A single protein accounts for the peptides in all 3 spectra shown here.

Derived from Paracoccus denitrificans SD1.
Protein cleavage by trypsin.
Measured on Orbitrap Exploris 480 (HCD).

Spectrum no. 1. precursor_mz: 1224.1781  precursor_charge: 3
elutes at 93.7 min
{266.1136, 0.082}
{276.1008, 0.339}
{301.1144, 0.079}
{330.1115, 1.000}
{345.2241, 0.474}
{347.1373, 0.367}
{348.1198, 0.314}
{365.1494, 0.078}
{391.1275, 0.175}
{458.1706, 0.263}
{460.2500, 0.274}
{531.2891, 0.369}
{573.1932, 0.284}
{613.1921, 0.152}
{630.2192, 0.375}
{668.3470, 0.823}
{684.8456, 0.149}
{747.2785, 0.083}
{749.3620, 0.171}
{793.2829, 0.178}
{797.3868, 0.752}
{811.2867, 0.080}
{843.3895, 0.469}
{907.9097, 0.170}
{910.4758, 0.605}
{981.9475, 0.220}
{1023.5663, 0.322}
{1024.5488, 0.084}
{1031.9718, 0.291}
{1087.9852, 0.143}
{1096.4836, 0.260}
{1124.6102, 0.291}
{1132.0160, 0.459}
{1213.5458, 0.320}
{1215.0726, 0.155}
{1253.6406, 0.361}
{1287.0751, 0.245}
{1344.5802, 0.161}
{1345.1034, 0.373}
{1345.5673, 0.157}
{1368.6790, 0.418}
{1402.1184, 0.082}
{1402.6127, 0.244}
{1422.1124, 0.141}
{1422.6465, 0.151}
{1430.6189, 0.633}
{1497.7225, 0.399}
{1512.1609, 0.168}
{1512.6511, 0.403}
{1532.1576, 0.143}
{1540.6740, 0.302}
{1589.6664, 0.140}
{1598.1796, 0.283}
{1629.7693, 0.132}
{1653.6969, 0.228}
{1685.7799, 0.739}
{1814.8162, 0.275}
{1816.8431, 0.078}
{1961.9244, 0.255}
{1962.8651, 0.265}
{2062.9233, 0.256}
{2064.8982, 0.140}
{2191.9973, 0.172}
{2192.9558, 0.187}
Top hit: EAM(+15.99)QN(+0.98)GYGDDFYAETFEGMEDETLLEHADAVR
How sure: 95%
Explained peaks:
{266.1136, 0.082} = ?
{276.1008, 0.339} = internal M(+15.99)Q
{301.1144, 0.079} = internal QN(+0.98)G
{330.1115, 1.000} = b3-H2O
{345.2241, 0.474} = y3
{347.1373, 0.367} = internal AM(+15.99)Q
{348.1198, 0.314} = b3
{365.1494, 0.078} = ?
{391.1275, 0.175} = internal M(+15.99)QN(+0.98)
{458.1706, 0.263} = b4-H2O
{460.2500, 0.274} = y4
{531.2891, 0.369} = y5
{573.1932, 0.284} = b5-H2O
{613.1921, 0.152} = ?
{630.2192, 0.375} = b6-H2O
{668.3470, 0.823} = y6
{684.8456, 0.149} = y12(2+)
{747.2785, 0.083} = ?
{749.3620, 0.171} = y13(2+)
{793.2829, 0.178} = b7-H2O
{797.3868, 0.752} = y7
{811.2867, 0.080} = b7
{843.3895, 0.469} = y15(2+)
{907.9097, 0.170} = y16(2+)
{910.4758, 0.605} = y8
{981.9475, 0.220} = ?
{1023.5663, 0.322} = y9
{1024.5488, 0.084} = ?
{1031.9718, 0.291} = y18(2+)
{1087.9852, 0.143} = y19-NH3(2+)
{1096.4836, 0.260} = y19(2+)
{1124.6102, 0.291} = y10
{1132.0160, 0.459} = y20(2+)
{1213.5458, 0.320} = y21(2+)
{1215.0726, 0.155} = ?
{1253.6406, 0.361} = y11
{1287.0751, 0.245} = y22(2+)
{1344.5802, 0.161} = y23(2+)
{1345.1034, 0.373} = ?
{1345.5673, 0.157} = ?
{1368.6790, 0.418} = y12
{1402.1184, 0.082} = y24(2+)
{1402.6127, 0.244} = y24(2+) iso1
{1422.1124, 0.141} = y25-NH3(2+)
{1422.6465, 0.151} = ?
{1430.6189, 0.633} = y25(2+)
{1497.7225, 0.399} = y13
{1512.1609, 0.168} = y26(2+)
{1512.6511, 0.403} = y26(2+) iso1
{1532.1576, 0.143} = y27-NH3(2+)
{1540.6740, 0.302} = y27(2+)
{1589.6664, 0.140} = y28-NH3(2+)
{1598.1796, 0.283} = y28(2+)
{1629.7693, 0.132} = ?
{1653.6969, 0.228} = y29-NH3(2+)
{1685.7799, 0.739} = y15
{1814.8162, 0.275} = y16
{1816.8431, 0.078} = ?
{1961.9244, 0.255} = y17
{1962.8651, 0.265} = ?
{2062.9233, 0.256} = y18
{2064.8982, 0.140} = ?
{2191.9973, 0.172} = y19
{2192.9558, 0.187} = ?

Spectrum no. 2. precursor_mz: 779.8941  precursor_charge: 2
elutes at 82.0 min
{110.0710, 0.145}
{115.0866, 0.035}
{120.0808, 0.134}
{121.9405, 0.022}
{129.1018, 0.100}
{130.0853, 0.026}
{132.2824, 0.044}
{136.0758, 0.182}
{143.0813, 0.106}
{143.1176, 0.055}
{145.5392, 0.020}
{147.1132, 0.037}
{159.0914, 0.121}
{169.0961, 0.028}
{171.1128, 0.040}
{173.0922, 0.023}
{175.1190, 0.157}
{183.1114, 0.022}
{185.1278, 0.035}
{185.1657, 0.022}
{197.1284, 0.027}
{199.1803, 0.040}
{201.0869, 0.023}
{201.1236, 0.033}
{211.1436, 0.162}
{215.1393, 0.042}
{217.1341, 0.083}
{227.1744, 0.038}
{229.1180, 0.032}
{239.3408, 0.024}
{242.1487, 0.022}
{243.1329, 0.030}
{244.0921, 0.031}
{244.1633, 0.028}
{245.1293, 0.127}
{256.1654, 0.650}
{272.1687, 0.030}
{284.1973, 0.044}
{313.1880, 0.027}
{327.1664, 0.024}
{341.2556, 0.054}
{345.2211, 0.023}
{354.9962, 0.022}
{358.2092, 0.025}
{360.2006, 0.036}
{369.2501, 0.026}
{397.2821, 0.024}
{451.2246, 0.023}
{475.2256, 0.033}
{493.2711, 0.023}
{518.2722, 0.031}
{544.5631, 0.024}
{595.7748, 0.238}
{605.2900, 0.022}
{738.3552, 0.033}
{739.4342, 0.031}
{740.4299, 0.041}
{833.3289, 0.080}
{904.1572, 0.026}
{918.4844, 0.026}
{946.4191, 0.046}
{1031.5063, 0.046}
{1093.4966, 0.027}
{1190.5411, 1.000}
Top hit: AALIPFLENDDANR
How sure: 99%
Explained peaks:
{110.0710, 0.145} = ?
{115.0866, 0.035} = a2
{120.0808, 0.134} = imm. F
{121.9405, 0.022} = ?
{129.1018, 0.100} = ?
{130.0853, 0.026} = ?
{132.2824, 0.044} = ?
{136.0758, 0.182} = ?
{143.0813, 0.106} = b2
{143.1176, 0.055} = ?
{145.5392, 0.020} = ?
{147.1132, 0.037} = ?
{159.0914, 0.121} = ?
{169.0961, 0.028} = ?
{171.1128, 0.040} = ?
{173.0922, 0.023} = ?
{175.1190, 0.157} = y1
{183.1114, 0.022} = ?
{185.1278, 0.035} = internal AL
{185.1657, 0.022} = ?
{197.1284, 0.027} = ?
{199.1803, 0.040} = internal LI-CO
{201.0869, 0.023} = ?
{201.1236, 0.033} = ?
{211.1436, 0.162} = internal IP
{215.1393, 0.042} = internal LE-CO
{217.1341, 0.083} = internal PF-CO
{227.1744, 0.038} = internal LI
{229.1180, 0.032} = ?
{239.3408, 0.024} = ?
{242.1487, 0.022} = ?
{243.1329, 0.030} = internal LE
{244.0921, 0.031} = internal EN
{244.1633, 0.028} = ?
{245.1293, 0.127} = internal PF
{256.1654, 0.650} = b3
{272.1687, 0.030} = ?
{284.1973, 0.044} = ?
{313.1880, 0.027} = ?
{327.1664, 0.024} = ?
{341.2556, 0.054} = a4
{345.2211, 0.023} = ?
{354.9962, 0.022} = ?
{358.2092, 0.025} = internal IPF
{360.2006, 0.036} = y3
{369.2501, 0.026} = b4
{397.2821, 0.024} = ?
{451.2246, 0.023} = ?
{475.2256, 0.033} = y4
{493.2711, 0.023} = ?
{518.2722, 0.031} = ?
{544.5631, 0.024} = ?
{595.7748, 0.238} = y10(2+)
{605.2900, 0.022} = ?
{738.3552, 0.033} = ?
{739.4342, 0.031} = ?
{740.4299, 0.041} = ?
{833.3289, 0.080} = ?
{904.1572, 0.026} = ?
{918.4844, 0.026} = ?
{946.4191, 0.046} = y8
{1031.5063, 0.046} = ?
{1093.4966, 0.027} = y9
{1190.5411, 1.000} = y10

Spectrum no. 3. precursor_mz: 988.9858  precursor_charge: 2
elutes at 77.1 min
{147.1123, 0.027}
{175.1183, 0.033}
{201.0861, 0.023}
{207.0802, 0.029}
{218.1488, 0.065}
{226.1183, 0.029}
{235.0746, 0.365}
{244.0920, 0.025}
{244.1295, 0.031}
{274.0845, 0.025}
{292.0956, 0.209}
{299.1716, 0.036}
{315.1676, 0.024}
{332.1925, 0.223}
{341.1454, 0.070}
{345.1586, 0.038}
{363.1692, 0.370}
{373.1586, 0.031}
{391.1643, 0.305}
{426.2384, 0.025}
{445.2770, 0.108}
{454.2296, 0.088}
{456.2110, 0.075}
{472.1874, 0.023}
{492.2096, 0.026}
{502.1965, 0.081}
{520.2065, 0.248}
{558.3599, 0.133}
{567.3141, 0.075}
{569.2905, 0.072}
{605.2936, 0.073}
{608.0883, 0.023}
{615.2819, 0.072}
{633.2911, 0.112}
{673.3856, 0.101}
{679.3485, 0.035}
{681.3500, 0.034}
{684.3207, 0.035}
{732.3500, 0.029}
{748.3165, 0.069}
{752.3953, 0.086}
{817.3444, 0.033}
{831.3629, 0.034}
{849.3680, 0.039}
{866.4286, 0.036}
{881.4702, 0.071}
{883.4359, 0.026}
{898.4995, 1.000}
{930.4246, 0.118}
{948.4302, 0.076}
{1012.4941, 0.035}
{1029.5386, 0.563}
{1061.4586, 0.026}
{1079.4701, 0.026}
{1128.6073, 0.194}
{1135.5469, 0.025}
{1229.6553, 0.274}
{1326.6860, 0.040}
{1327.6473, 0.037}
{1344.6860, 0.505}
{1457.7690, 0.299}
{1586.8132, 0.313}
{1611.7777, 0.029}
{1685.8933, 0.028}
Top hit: M(+15.99)SGVEIDTVMPQDLINAK
How sure: 99%
Explained peaks:
{147.1123, 0.027} = y1
{175.1183, 0.033} = ?
{201.0861, 0.023} = ?
{207.0802, 0.029} = a2
{218.1488, 0.065} = y2
{226.1183, 0.029} = internal PQ
{235.0746, 0.365} = b2
{244.0920, 0.025} = internal QD
{244.1295, 0.031} = internal SGV
{274.0845, 0.025} = b3-H2O
{292.0956, 0.209} = b3
{299.1716, 0.036} = internal INA
{315.1676, 0.024} = y3-NH3
{332.1925, 0.223} = y3
{341.1454, 0.070} = internal PQD
{345.1586, 0.038} = ?
{363.1692, 0.370} = a4
{373.1586, 0.031} = ?
{391.1643, 0.305} = b4
{426.2384, 0.025} = ?
{445.2770, 0.108} = y4
{454.2296, 0.088} = internal PQDL
{456.2110, 0.075} = b5-CH4SO
{472.1874, 0.023} = internal MPQD
{492.2096, 0.026} = a5
{502.1965, 0.081} = b5-H2O
{520.2065, 0.248} = b5
{558.3599, 0.133} = y5
{567.3141, 0.075} = internal PQDLI
{569.2905, 0.072} = b6-CH4SO
{605.2936, 0.073} = a6
{608.0883, 0.023} = ?
{615.2819, 0.072} = b6-H2O
{633.2911, 0.112} = b6
{673.3856, 0.101} = y6
{679.3485, 0.035} = ?
{681.3500, 0.034} = ?
{684.3207, 0.035} = b7-CH4SO
{732.3500, 0.029} = ?
{748.3165, 0.069} = b7
{752.3953, 0.086} = ?
{817.3444, 0.033} = ?
{831.3629, 0.034} = ?
{849.3680, 0.039} = b8
{866.4286, 0.036} = ?
{881.4702, 0.071} = y8-NH3
{883.4359, 0.026} = ?
{898.4995, 1.000} = y8
{930.4246, 0.118} = b9-H2O
{948.4302, 0.076} = b9
{1012.4941, 0.035} = ?
{1029.5386, 0.563} = y9
{1061.4586, 0.026} = b10-H2O
{1079.4701, 0.026} = b10
{1128.6073, 0.194} = y10
{1135.5469, 0.025} = ?
{1229.6553, 0.274} = y11
{1326.6860, 0.040} = ?
{1327.6473, 0.037} = y12-NH3
{1344.6860, 0.505} = y12
{1457.7690, 0.299} = y13
{1586.8132, 0.313} = y14
{1611.7777, 0.029} = ?
{1685.8933, 0.028} = ?

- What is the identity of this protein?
  DNA-directed RNA polymerase subunit beta (rpoB, A1B015).

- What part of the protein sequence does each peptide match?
  MSGVEIDTVMPQDLINAK (503-520), AALIPFLENDDANR (689-702), EAMQNGYGDDFYAETFEGMEDETLLEHADAVR (1182-1213).

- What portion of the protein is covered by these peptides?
  5% of the sequence (64 out of 1382 residues).